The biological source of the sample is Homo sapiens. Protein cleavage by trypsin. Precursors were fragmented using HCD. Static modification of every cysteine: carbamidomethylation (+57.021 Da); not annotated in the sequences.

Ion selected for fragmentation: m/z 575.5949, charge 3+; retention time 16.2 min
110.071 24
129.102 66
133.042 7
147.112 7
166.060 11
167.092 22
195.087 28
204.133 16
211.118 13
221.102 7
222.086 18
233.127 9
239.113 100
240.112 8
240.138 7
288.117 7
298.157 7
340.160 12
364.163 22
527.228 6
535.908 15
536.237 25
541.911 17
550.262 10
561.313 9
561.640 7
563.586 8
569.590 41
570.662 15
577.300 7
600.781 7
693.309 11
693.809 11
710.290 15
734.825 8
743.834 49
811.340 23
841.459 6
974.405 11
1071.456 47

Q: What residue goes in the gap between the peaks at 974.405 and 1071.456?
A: The residue mass of proline (P) is 97.053, which matches the gap of 97.051.

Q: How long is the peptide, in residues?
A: Residue count: 15.

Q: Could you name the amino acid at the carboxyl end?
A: Residue: lysine (K).

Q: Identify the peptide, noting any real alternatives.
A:
  THTGEKPYTCSVCGK - 99%

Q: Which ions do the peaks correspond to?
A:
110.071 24 H immonium
129.102 66 y1-18
133.042 7 C(cam) immonium
147.112 7 y1
166.060 11 unknown
167.092 22 unknown
195.087 28 unknown
204.133 16 y2
211.118 13 a2
221.102 7 b2-18
222.086 18 unknown
233.127 9 unknown
239.113 100 b2
240.112 8 unknown
240.138 7 unknown
288.117 7 internal-TGE
298.157 7 unknown
340.160 12 b3
364.163 22 y3
527.228 6 y9-18^2
535.908 15 unknown
536.237 25 y9^2
541.911 17 y14^3
550.262 10 y5
561.313 9 unknown
561.640 7 unknown
563.586 8 unknown
569.590 41 prec-18^3
570.662 15 unknown
577.300 7 unknown
600.781 7 unknown
693.309 11 y12^2
693.809 11 y12^2+i
710.290 15 y6
734.825 8 y13-18^2
743.834 49 y13^2
811.340 23 y7
841.459 6 unknown
974.405 11 y8
1071.456 47 y9